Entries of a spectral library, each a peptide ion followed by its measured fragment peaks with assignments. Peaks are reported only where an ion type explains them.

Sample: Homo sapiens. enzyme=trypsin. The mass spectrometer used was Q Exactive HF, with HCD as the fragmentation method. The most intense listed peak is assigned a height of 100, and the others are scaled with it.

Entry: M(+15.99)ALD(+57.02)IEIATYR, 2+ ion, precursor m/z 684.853
102.056(22%) imm. E
136.077(80%) imm. Y
158.095(15%) y1-NH3
175.120(100%) y1
191.086(48%) a2
219.080(51%) b2
332.165(40%) b3
439.238(17%) y3
504.220(15%) b4
510.268(29%) y4
623.349(37%) y5
752.401(59%) y6
865.481(44%) y7
1037.526(84%) y8
1150.618(38%) y9
How sure: probable